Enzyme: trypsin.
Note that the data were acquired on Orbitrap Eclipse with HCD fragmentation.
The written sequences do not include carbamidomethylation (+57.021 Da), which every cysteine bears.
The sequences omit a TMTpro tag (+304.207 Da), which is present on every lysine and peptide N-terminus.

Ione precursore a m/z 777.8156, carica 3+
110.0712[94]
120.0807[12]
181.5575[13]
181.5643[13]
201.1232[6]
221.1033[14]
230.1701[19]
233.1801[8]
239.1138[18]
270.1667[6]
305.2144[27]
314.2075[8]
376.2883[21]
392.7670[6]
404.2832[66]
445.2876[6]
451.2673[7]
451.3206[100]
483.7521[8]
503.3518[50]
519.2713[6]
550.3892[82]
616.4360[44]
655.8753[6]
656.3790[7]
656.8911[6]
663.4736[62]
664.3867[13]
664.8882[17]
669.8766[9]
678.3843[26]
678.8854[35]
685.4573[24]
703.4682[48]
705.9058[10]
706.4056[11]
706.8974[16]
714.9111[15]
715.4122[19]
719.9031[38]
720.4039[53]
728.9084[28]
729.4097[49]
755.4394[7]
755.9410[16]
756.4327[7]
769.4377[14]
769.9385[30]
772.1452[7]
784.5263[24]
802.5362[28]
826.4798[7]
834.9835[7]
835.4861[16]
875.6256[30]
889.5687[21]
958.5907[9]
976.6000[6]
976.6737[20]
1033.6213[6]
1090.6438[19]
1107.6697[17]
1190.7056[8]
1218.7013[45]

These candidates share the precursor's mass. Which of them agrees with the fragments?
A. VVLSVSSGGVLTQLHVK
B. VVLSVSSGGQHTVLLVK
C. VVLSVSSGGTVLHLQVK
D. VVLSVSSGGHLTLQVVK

The answer is B. How many b and y ions does each candidate match? 11 for A, 18 for B, 11 for C and 11 for D.

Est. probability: 99%
Annotated peaks:
110.07,imm H
201.12,int(LS)
221.10,int(HT-H2O)
239.11,int(HT)
305.21,tag ion
314.21,int(TVL)
376.29,a1
404.28,b1
451.27,int(HTVL)
451.32,y1
503.35,b2
550.39,y2
616.44,b3
663.47,y3
669.88,b11-NH3²⁺
678.38,b11²⁺
678.89,b11²⁺ 13C
685.46,b4-H2O
703.47,b4
719.90,b12-H2O²⁺
720.40,b12-H2O²⁺ 13C
728.91,b12²⁺
729.41,b12²⁺ 13C
769.44,b13-H2O²⁺
772.15,prec-NH3³⁺
784.53,b5-H2O
802.54,b5
834.98,b14²⁺
875.63,y5
889.57,b6
958.59,b7-H2O
976.60,b7
976.67,y6
1033.62,b8
1090.64,b9
1190.71,a10
1218.70,b10